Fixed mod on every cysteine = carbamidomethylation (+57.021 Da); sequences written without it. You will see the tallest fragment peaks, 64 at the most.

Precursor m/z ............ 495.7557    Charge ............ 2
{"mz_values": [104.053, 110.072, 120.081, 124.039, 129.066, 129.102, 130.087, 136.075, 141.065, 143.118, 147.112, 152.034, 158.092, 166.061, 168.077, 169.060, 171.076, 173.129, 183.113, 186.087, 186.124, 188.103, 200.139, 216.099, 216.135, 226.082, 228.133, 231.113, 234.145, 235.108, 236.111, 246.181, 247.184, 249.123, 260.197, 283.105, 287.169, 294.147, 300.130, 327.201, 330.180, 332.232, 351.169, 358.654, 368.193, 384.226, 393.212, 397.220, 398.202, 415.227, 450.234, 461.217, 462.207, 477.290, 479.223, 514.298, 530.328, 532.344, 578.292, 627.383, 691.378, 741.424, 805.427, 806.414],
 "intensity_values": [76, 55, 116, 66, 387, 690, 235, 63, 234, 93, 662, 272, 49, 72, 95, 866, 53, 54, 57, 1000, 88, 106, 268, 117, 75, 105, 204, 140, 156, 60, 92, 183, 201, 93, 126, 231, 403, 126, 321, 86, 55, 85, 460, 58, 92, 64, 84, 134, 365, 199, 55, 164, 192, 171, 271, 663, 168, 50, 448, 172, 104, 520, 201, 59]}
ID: GQNLVQGM[Oxidation]K, 99%
Chemical formula: C40H71N13O14S
Theoretical neutral mass: 989.4964 Da
Mass error: +0.4 ppm
Share of listed intensity explained: 64%
Backbone bonds with an ion: 7 of 8
Order not fixed by the main ion series: G1-Q2
Marked peaks:
ion	m/z
immonium M	104.053
y1-H2O	129.102
y1-NH3	130.087
y1	147.112
a2	158.092
b2-H2O	168.077
b2-NH3	169.060
b2	186.087
internal NL-CO	200.139
internal NL	228.133
b3-NH3	283.105
y3-CH4SO	287.169
y2	294.147
b3	300.130
internal NLV	327.201
y3	351.169
y4-CH4SO	415.227
y4-H2O	461.217
y4	479.223
y5-CH4SO	514.298
y5	578.292
y6-CH4SO	627.383
y6	691.378
y7-CH4SO	741.424
y7	805.427

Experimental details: Proteolysis was carried out with trypsin. Acquired on Q Exactive. The peak lists were processed by MaxQuant, which moves fragments of known charge to their 1+ m/z.